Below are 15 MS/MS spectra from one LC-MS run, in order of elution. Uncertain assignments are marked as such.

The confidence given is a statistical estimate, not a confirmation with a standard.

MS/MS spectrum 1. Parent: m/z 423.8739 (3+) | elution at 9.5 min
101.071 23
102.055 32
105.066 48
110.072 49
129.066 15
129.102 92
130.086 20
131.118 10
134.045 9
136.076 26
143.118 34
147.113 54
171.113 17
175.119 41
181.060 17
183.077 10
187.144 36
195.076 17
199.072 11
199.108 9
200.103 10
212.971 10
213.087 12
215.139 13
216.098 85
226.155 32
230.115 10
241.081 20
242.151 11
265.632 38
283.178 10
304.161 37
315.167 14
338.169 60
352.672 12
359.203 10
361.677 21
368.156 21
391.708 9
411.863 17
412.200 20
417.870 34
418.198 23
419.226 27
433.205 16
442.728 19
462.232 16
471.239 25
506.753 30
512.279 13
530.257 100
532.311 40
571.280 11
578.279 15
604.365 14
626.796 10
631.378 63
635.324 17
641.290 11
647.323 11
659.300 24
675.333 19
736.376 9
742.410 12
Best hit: QEAGPKEPEER
How sure: 99%
What each peak is:
101.071 23 a1
102.055 32 imm E
105.066 48 ?
110.072 49 ?
129.066 15 ?
129.102 92 ?
130.086 20 ?
131.118 10 ?
134.045 9 ?
136.076 26 ?
143.118 34 ?
147.113 54 ?
171.113 17 ?
175.119 41 y1
181.060 17 ?
183.077 10 ?
187.144 36 ?
195.076 17 ?
199.072 11 ?
199.108 9 ?
200.103 10 ?
212.971 10 ?
213.087 12 ?
215.139 13 ?
216.098 85 ?
226.155 32 ?
230.115 10 a2
241.081 20 b2-NH3
242.151 11 ?
265.632 38 y4^2
283.178 10 internal GPK
304.161 37 y2
315.167 14 ?
338.169 60 ?
352.672 12 ?
359.203 10 ?
361.677 21 b7-H2O^2
368.156 21 b4-H2O
391.708 9 ?
411.863 17 ?
412.200 20 ?
417.870 34 parent-H2O^3
418.198 23 parent-NH3^3
419.226 27 ?
433.205 16 y3
442.728 19 y7^2
462.232 16 y8-H2O^2
471.239 25 y8^2
506.753 30 y9^2
512.279 13 ?
530.257 100 y4
532.311 40 ?
571.280 11 y10^2
578.279 15 ?
604.365 14 ?
626.796 10 ?
631.378 63 ?
635.324 17 ?
641.290 11 y5-H2O
647.323 11 ?
659.300 24 y5
675.333 19 ?
736.376 9 ?
742.410 12 ?
Another precursor seems to contribute: SQVISNAK (2+), giving y1 147.113, b2 216.098, b3 315.167, y4 419.226, y5 532.311, y6 631.378

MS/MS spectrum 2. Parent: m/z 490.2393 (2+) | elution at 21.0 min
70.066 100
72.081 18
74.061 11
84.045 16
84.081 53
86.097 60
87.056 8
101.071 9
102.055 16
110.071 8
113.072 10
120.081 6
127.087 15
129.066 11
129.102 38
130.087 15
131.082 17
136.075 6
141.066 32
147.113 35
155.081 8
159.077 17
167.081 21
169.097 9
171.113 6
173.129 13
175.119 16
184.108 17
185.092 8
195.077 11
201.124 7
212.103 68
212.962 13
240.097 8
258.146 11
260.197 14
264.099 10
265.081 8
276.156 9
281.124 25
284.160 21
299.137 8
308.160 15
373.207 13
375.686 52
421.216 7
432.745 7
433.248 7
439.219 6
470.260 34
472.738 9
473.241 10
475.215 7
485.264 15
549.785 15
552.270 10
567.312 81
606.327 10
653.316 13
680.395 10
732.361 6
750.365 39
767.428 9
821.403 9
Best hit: GTAPTFEEK
How sure: 99%
What each peak is:
70.066 100 imm P
72.081 18 ?
74.061 11 imm T
84.045 16 imm E-H2O
84.081 53 imm K-NH3
86.097 60 ?
87.056 8 ?
101.071 9 ?
102.055 16 imm E
110.071 8 ?
113.072 10 ?
120.081 6 imm F
127.087 15 ?
129.066 11 ?
129.102 38 y1-H2O
130.087 15 y1-NH3
131.082 17 a2
136.075 6 ?
141.066 32 b2-H2O
147.113 35 y1
155.081 8 ?
159.077 17 b2
167.081 21 ?
169.097 9 ?
171.113 6 ?
173.129 13 ?
175.119 16 ?
184.108 17 ?
185.092 8 ?
195.077 11 ?
201.124 7 ?
212.103 68 b3-H2O
212.962 13 ?
240.097 8 ?
258.146 11 y2-H2O
260.197 14 ?
264.099 10 ?
265.081 8 ?
276.156 9 y2
281.124 25 ?
284.160 21 ?
299.137 8 ?
308.160 15 ?
373.207 13 ?
375.686 52 y6^2
421.216 7 ?
432.745 7 ?
433.248 7 ?
439.219 6 ?
470.260 34 ?
472.738 9 ?
473.241 10 ?
475.215 7 ?
485.264 15 ?
549.785 15 ?
552.270 10 y4
567.312 81 ?
606.327 10 ?
653.316 13 y5
680.395 10 ?
732.361 6 y6-H2O
750.365 39 y6
767.428 9 ?
821.403 9 y7
Another precursor seems to contribute: NPSLPPPEK (2+), giving b3 299.137, y3 373.207, y4 470.260, y5 567.312, b6 606.327, y6 680.395, y7 767.428

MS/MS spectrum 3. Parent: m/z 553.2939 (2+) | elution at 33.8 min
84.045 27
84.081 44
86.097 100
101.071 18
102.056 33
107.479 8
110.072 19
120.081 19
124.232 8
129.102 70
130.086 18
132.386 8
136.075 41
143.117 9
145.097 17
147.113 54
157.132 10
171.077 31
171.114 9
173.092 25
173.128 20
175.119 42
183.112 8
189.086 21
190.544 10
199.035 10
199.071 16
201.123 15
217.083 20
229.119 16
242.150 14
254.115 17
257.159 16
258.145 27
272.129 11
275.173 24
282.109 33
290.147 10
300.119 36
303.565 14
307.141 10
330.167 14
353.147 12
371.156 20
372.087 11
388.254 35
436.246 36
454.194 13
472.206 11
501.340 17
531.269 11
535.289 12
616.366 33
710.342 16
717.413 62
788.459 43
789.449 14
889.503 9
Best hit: ESTATDILQK
How sure: 90%
What each peak is:
84.045 27 imm E-H2O
84.081 44 imm K-NH3
86.097 100 imm L/I
101.071 18 imm Q
102.056 33 a1
107.479 8 ?
110.072 19 ?
120.081 19 ?
124.232 8 ?
129.102 70 y1-H2O
130.086 18 y1-NH3
132.386 8 ?
136.075 41 ?
143.117 9 ?
145.097 17 internal TA-CO
147.113 54 y1
157.132 10 ?
171.077 31 ?
171.114 9 ?
173.092 25 internal TA
173.128 20 ?
175.119 42 ?
183.112 8 ?
189.086 21 a2
190.544 10 ?
199.035 10 ?
199.071 16 b2-H2O
201.123 15 internal DI-CO
217.083 20 b2
229.119 16 internal DI
242.150 14 internal LQ
254.115 17 ?
257.159 16 y2-H2O
258.145 27 y2-NH3
272.129 11 ?
275.173 24 y2
282.109 33 ?
290.147 10 ?
300.119 36 b3-H2O
303.565 14 ?
307.141 10 ?
330.167 14 internal TDI
353.147 12 ?
371.156 20 b4-H2O
372.087 11 ?
388.254 35 y3
436.246 36 y8-H2O^2
454.194 13 ?
472.206 11 b5-H2O
501.340 17 y4
531.269 11 ?
535.289 12 ?
616.366 33 y5
710.342 16 ?
717.413 62 y6
788.459 43 y7
789.449 14 ?
889.503 9 y8

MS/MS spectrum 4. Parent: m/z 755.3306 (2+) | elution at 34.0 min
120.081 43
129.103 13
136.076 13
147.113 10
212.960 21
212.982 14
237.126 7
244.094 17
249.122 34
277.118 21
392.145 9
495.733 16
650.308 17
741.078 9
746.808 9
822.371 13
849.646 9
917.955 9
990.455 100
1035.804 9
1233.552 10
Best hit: FEDGAPAGDC[Propionamide]LSEK
How sure: 90%
What each peak is:
120.081 43 imm F
129.103 13 y1-H2O
136.076 13 ?
147.113 10 y1
212.960 21 ?
212.982 14 ?
237.126 7 ?
244.094 17 internal DGA
249.122 34 a2
277.118 21 b2
392.145 9 b3
495.733 16 y9^2
650.308 17 y5
741.078 9 ?
746.808 9 parent-NH3^2
822.371 13 y7
849.646 9 ?
917.955 9 ?
990.455 100 y9
1035.804 9 ?
1233.552 10 y12

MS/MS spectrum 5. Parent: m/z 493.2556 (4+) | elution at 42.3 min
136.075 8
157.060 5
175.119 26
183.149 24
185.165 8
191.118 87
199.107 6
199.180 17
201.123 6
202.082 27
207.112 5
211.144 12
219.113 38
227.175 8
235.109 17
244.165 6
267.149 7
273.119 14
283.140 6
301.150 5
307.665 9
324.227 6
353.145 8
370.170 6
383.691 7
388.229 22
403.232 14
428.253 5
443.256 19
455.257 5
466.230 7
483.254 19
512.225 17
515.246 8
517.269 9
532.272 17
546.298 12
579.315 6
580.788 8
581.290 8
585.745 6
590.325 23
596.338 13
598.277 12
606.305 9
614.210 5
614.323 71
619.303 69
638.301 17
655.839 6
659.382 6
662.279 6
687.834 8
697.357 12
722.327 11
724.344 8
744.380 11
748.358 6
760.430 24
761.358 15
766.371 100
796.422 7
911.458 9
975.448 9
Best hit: SNAPILVDGKDVM[Oxidation]PEVNR
How sure: 99%
What each peak is:
136.075 8 ?
157.060 5 ?
175.119 26 y1
183.149 24 ?
185.165 8 ?
191.118 87 ?
199.107 6 ?
199.180 17 ?
201.123 6 ?
202.082 27 b2
207.112 5 ?
211.144 12 ?
219.113 38 ?
227.175 8 ?
235.109 17 ?
244.165 6 ?
267.149 7 ?
273.119 14 b3
283.140 6 internal NAP
301.150 5 internal DGK
307.665 9 y5^2
324.227 6 internal PIL
353.145 8 b4-NH3
370.170 6 b4
383.691 7 ?
388.229 22 y3
403.232 14 ?
428.253 5 ?
443.256 19 ?
455.257 5 a5
466.230 7 b5-NH3
483.254 19 b5
512.225 17 ?
515.246 8 ?
517.269 9 y4
532.272 17 ?
546.298 12 ?
579.315 6 b6-NH3
580.788 8 y10^2
581.290 8 y10^2 M+1
585.745 6 ?
590.325 23 ?
596.338 13 b6
598.277 12 ?
606.305 9 y11-CH4SO^2
614.210 5 ?
614.323 71 y5
619.303 69 ?
638.301 17 y11^2
655.839 6 y12-CH4SO^2
659.382 6 ?
662.279 6 ?
687.834 8 y12^2
697.357 12 y6-CH4SO
722.327 11 ?
724.344 8 ?
744.380 11 y13^2
748.358 6 ?
760.430 24 ?
761.358 15 y6
766.371 100 ?
796.422 7 ?
911.458 9 y8-CH4SO
975.448 9 y8

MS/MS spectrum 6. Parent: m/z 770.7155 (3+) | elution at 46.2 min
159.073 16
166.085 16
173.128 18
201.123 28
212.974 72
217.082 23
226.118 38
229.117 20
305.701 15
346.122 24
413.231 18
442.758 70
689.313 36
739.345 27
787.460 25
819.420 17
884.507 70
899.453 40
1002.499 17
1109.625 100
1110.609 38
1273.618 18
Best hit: SEEIEEENQIPQPPPIAHPR
How sure: 90%
What each peak is:
159.073 16 ?
166.085 16 ?
173.128 18 ?
201.123 28 ?
212.974 72 ?
217.082 23 b2
226.118 38 internal PQ
229.117 20 ?
305.701 15 ?
346.122 24 b3
413.231 18 ?
442.758 70 y8^2
689.313 36 ?
739.345 27 ?
787.460 25 y7
819.420 17 ?
884.507 70 y8
899.453 40 ?
1002.499 17 ?
1109.625 100 y10
1110.609 38 ?
1273.618 18 ?

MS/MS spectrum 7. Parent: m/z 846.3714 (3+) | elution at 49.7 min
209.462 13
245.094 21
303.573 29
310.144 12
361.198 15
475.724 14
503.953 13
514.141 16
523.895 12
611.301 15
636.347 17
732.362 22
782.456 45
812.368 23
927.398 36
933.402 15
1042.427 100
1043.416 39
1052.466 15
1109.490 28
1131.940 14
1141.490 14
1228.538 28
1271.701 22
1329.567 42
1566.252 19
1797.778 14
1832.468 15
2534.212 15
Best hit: YGSGSGQQSVTGVTSVDDSNSYWR
How sure: 90%
What each peak is:
209.462 13 ?
245.094 21 ?
303.573 29 ?
310.144 12 ?
361.198 15 y2
475.724 14 ?
503.953 13 ?
514.141 16 ?
523.895 12 ?
611.301 15 y4
636.347 17 ?
732.362 22 ?
782.456 45 ?
812.368 23 y6
927.398 36 y7
933.402 15 b10-H2O
1042.427 100 y8
1043.416 39 ?
1052.466 15 b11
1109.490 28 b12
1131.940 14 ?
1141.490 14 y9
1228.538 28 y10
1271.701 22 ?
1329.567 42 y11
1566.252 19 ?
1797.778 14 ?
1832.468 15 ?
2534.212 15 ?

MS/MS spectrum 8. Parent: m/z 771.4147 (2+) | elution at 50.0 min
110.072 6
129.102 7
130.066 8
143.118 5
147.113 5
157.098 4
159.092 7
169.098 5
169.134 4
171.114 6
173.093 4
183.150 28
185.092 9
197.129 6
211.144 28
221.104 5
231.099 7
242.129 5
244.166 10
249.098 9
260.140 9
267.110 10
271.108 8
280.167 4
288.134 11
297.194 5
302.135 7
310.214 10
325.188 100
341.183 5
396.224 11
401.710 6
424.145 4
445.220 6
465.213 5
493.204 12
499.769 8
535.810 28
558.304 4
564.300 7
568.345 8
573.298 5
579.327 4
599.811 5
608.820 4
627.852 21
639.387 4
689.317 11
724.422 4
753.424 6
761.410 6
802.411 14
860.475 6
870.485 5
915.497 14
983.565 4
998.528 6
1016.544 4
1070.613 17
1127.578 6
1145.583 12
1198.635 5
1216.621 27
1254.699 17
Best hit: WTPSPLVEDLKEK
How sure: 99%
What each peak is:
110.072 6 ?
129.102 7 y1-H2O
130.066 8 ?
143.118 5 ?
147.113 5 y1
157.098 4 ?
159.092 7 imm W
169.098 5 ?
169.134 4 ?
171.114 6 ?
173.093 4 ?
183.150 28 ?
185.092 9 ?
197.129 6 ?
211.144 28 ?
221.104 5 ?
231.099 7 ?
242.129 5 ?
244.166 10 ?
249.098 9 ?
260.140 9 a2
267.110 10 ?
271.108 8 ?
280.167 4 ?
288.134 11 b2
297.194 5 ?
302.135 7 ?
310.214 10 internal PLV
325.188 100 ?
341.183 5 ?
396.224 11 ?
401.710 6 ?
424.145 4 ?
445.220 6 ?
465.213 5 ?
493.204 12 ?
499.769 8 ?
535.810 28 y9^2
558.304 4 ?
564.300 7 ?
568.345 8 ?
573.298 5 ?
579.327 4 y10^2
599.811 5 ?
608.820 4 ?
627.852 21 y11^2
639.387 4 ?
689.317 11 ?
724.422 4 ?
753.424 6 ?
761.410 6 y6
802.411 14 ?
860.475 6 y7
870.485 5 ?
915.497 14 ?
983.565 4 ?
998.528 6 ?
1016.544 4 ?
1070.613 17 y9
1127.578 6 ?
1145.583 12 ?
1198.635 5 ?
1216.621 27 ?
1254.699 17 y11

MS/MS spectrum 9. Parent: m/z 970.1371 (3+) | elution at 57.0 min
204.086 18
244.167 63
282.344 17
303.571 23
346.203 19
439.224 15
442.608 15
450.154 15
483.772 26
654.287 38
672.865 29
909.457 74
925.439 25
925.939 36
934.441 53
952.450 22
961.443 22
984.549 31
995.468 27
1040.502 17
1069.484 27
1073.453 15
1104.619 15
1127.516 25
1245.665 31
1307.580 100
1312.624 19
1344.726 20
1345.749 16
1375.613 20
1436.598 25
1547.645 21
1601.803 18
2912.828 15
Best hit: RLLGADSATVFNVQEPEEEAANQEYK
How sure: 90%
What each peak is:
204.086 18 ?
244.167 63 ?
282.344 17 ?
303.571 23 ?
346.203 19 ?
439.224 15 y3
442.608 15 ?
450.154 15 ?
483.772 26 b10-H2O^2
654.287 38 y11^2
672.865 29 b13^2
909.457 74 ?
925.439 25 ?
925.939 36 ?
934.441 53 y8-H2O
952.450 22 y8
961.443 22 ?
984.549 31 b10
995.468 27 ?
1040.502 17 ?
1069.484 27 ?
1073.453 15 ?
1104.619 15 ?
1127.516 25 ?
1245.665 31 b12
1307.580 100 y11
1312.624 19 ?
1344.726 20 b13
1345.749 16 ?
1375.613 20 ?
1436.598 25 y12
1547.645 21 y13-NH3
1601.803 18 b15
2912.828 15 ?

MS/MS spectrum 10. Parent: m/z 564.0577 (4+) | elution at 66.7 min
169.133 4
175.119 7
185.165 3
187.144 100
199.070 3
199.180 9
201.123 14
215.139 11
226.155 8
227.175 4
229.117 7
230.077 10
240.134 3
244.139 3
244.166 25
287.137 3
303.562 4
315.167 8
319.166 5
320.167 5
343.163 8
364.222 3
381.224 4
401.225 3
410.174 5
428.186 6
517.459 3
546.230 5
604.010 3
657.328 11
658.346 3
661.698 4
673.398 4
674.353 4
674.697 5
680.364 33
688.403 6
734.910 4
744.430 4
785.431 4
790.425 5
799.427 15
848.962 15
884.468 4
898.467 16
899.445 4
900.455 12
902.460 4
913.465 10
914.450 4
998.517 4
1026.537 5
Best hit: TIGGDLVEKVDLIDKFEHPK
How sure: 90%
What each peak is:
169.133 4 ?
175.119 7 ?
185.165 3 ?
187.144 100 a2
199.070 3 ?
199.180 9 internal LI-CO
201.123 14 internal DL-CO
215.139 11 b2
226.155 8 y2-H2O
227.175 4 internal LI
229.117 7 internal DL
230.077 10 internal GGD
240.134 3 ?
244.139 3 ?
244.166 25 y2
287.137 3 ?
303.562 4 ?
315.167 8 ?
319.166 5 ?
320.167 5 y5-H2O^2
343.163 8 internal IGGD
364.222 3 ?
381.224 4 y3
401.225 3 ?
410.174 5 ?
428.186 6 ?
517.459 3 ?
546.230 5 ?
604.010 3 y15^3
657.328 11 y5
658.346 3 ?
661.698 4 ?
673.398 4 ?
674.353 4 ?
674.697 5 ?
680.364 33 y18^3
688.403 6 ?
734.910 4 ?
744.430 4 ?
785.431 4 y6
790.425 5 b15-NH3^2
799.427 15 y13^2
848.962 15 y14^2
884.468 4 ?
898.467 16 ?
899.445 4 ?
900.455 12 y7
902.460 4 ?
913.465 10 ?
914.450 4 ?
998.517 4 ?
1026.537 5 ?

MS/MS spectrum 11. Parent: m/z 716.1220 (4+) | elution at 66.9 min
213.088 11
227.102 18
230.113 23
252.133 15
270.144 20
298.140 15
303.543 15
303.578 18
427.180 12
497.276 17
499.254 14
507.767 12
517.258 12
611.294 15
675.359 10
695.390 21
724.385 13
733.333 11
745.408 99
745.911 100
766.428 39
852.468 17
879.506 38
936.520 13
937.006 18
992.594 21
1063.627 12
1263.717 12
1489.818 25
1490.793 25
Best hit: TQTSVASEEGPATLPEAEALLAQHAALR
How sure: 90%
What each peak is:
213.088 11 b2-NH3
227.102 18 internal PE
230.113 23 b2
252.133 15 internal PAT-H2O
270.144 20 internal PAT
298.140 15 internal PEA
303.543 15 ?
303.578 18 ?
427.180 12 internal PEAE
497.276 17 y14^3
499.254 14 b5-H2O
507.767 12 ?
517.258 12 b5
611.294 15 ?
675.359 10 ?
695.390 21 y6
724.385 13 ?
733.333 11 ?
745.408 99 y14^2
745.911 100 y14^2 M+1
766.428 39 y7
852.468 17 y16^2
879.506 38 y8
936.520 13 y18^2
937.006 18 ?
992.594 21 y9
1063.627 12 y10
1263.717 12 y12
1489.818 25 y14
1490.793 25 ?

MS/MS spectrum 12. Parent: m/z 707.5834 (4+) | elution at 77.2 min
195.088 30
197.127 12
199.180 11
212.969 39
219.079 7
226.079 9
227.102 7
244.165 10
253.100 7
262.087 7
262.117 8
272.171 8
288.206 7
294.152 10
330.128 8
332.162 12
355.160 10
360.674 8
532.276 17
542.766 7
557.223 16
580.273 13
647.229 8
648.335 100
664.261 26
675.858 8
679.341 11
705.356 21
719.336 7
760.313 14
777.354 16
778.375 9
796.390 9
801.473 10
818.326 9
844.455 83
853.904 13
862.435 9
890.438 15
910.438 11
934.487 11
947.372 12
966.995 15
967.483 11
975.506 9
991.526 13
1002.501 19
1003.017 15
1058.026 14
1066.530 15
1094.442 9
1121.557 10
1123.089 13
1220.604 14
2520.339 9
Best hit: SSEM[Oxidation]NVLIPTEGGDFNEFPVPEQFK
How sure: 90%
What each peak is:
195.088 30 ?
197.127 12 ?
199.180 11 ?
212.969 39 ?
219.079 7 ?
226.079 9 ?
227.102 7 ?
244.165 10 ?
253.100 7 ?
262.087 7 ?
262.117 8 ?
272.171 8 ?
288.206 7 ?
294.152 10 ?
330.128 8 ?
332.162 12 ?
355.160 10 internal PEQ
360.674 8 ?
532.276 17 ?
542.766 7 ?
557.223 16 internal PTEGGD
580.273 13 ?
647.229 8 b6-NH3
648.335 100 y5
664.261 26 b6
675.858 8 ?
679.341 11 ?
705.356 21 ?
719.336 7 ?
760.313 14 b7-NH3
777.354 16 b7
778.375 9 ?
796.390 9 ?
801.473 10 ?
818.326 9 ?
844.455 83 y7
853.904 13 ?
862.435 9 a8
890.438 15 b8
910.438 11 ?
934.487 11 ?
947.372 12 ?
966.995 15 ?
967.483 11 ?
975.506 9 ?
991.526 13 y8
1002.501 19 ?
1003.017 15 ?
1058.026 14 ?
1066.530 15 ?
1094.442 9 ?
1121.557 10 ?
1123.089 13 ?
1220.604 14 ?
2520.339 9 ?

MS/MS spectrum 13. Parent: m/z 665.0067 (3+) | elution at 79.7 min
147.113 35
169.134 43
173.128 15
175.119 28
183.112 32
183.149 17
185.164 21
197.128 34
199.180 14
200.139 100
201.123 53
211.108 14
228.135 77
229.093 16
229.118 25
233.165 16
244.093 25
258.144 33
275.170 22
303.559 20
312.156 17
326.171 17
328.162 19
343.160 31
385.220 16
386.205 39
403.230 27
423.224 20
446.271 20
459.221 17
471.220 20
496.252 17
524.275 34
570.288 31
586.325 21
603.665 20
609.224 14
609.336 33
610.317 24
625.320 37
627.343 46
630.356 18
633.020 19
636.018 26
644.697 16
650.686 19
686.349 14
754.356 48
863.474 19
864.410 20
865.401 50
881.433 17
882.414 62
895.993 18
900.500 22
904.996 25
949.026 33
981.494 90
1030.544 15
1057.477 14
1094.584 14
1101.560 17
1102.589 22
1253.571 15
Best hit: NLDGAVLDTIVQETTFEK
How sure: 99%
What each peak is:
147.113 35 y1
169.134 43 ?
173.128 15 ?
175.119 28 ?
183.112 32 ?
183.149 17 ?
185.164 21 ?
197.128 34 ?
199.180 14 ?
200.139 100 a2
201.123 53 internal LD-CO
211.108 14 b2-NH3
228.135 77 b2
229.093 16 ?
229.118 25 internal LD
233.165 16 ?
244.093 25 internal DGA
258.144 33 y2-H2O
275.170 22 ?
303.559 20 ?
312.156 17 ?
326.171 17 ?
328.162 19 ?
343.160 31 b3
385.220 16 ?
386.205 39 ?
403.230 27 ?
423.224 20 y3
446.271 20 ?
459.221 17 ?
471.220 20 b5
496.252 17 ?
524.275 34 y4
570.288 31 b6
586.325 21 ?
603.665 20 ?
609.224 14 ?
609.336 33 ?
610.317 24 ?
625.320 37 y5
627.343 46 ?
630.356 18 ?
633.020 19 ?
636.018 26 ?
644.697 16 ?
650.686 19 ?
686.349 14 ?
754.356 48 y6
863.474 19 ?
864.410 20 y7-H2O
865.401 50 y7-NH3
881.433 17 b9-H2O
882.414 62 y7
895.993 18 ?
900.500 22 ?
904.996 25 ?
949.026 33 ?
981.494 90 y8
1030.544 15 ?
1057.477 14 ?
1094.584 14 y9
1101.560 17 ?
1102.589 22 ?
1253.571 15 ?

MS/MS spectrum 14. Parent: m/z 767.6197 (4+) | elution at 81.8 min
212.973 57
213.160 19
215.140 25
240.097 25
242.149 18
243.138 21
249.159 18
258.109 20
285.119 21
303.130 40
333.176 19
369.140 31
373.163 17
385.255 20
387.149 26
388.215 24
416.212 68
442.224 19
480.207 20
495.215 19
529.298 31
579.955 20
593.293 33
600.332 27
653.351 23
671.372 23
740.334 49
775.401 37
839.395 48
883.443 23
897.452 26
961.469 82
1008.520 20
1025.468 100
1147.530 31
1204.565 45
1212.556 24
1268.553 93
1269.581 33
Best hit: STNLLAAETASLEEQLQGWGEVM[Oxidation]LM[Oxidation]ADK
How sure: 90%
What each peak is:
212.973 57 ?
213.160 19 ?
215.140 25 ?
240.097 25 internal EQ-H2O
242.149 18 internal QL
243.138 21 ?
249.159 18 ?
258.109 20 internal EQ
285.119 21 b3-H2O
303.130 40 b3
333.176 19 y3
369.140 31 internal EEQ-H2O
373.163 17 ?
385.255 20 ?
387.149 26 internal EEQ
388.215 24 a4
416.212 68 b4
442.224 19 ?
480.207 20 y4
495.215 19 ?
529.298 31 b5
579.955 20 ?
593.293 33 y5
600.332 27 b6
653.351 23 b7-H2O
671.372 23 b7
740.334 49 y6
775.401 37 y7-CH4SO
839.395 48 y7
883.443 23 b9-H2O
897.452 26 ?
961.469 82 y9-CH4SO
1008.520 20 ?
1025.468 100 y9
1147.530 31 ?
1204.565 45 y11-CH4SO
1212.556 24 ?
1268.553 93 y11
1269.581 33 ?

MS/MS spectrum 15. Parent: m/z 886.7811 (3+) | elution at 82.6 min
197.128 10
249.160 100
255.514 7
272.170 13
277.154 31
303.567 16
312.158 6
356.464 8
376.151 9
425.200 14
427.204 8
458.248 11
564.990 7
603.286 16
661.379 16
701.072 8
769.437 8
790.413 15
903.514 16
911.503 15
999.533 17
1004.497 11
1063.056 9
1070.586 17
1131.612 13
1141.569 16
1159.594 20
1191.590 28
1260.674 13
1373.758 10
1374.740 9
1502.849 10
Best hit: YITGTDM[Oxidation]LDMKLEDILESINSIK
How sure: 50%
Other candidates: YITGTDMLDM[Oxidation]KLEDILESINSIK (confidence 35%)
What each peak is, taking the likeliest candidate:
197.128 10 ?
249.160 100 a2
255.514 7 ?
272.170 13 ?
277.154 31 b2
303.567 16 ?
312.158 6 ?
356.464 8 ?
376.151 9 internal DM[Oxidation]L
425.200 14 ?
427.204 8 ?
458.248 11 ?
564.990 7 ?
603.286 16 ?
661.379 16 y6
701.072 8 ?
769.437 8 ?
790.413 15 ?
903.514 16 y8
911.503 15 ?
999.533 17 ?
1004.497 11 ?
1063.056 9 ?
1070.586 17 ?
1131.612 13 y10
1141.569 16 ?
1159.594 20 y21-CH4SO^2
1191.590 28 y21^2
1260.674 13 y11
1373.758 10 y12
1374.740 9 ?
1502.849 10 ?

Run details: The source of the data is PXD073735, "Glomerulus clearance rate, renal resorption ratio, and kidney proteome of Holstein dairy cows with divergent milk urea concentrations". Organism: Bos taurus. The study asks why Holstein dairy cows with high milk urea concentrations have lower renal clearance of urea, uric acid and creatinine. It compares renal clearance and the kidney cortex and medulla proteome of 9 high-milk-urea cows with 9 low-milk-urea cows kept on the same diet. Recorded for this sample: strain: German Holstein; material: kidney cortex and medulla; medium: total mixed ration, 15% crude protein. Protease: trypsin. The instrument used was Q Exactive HF.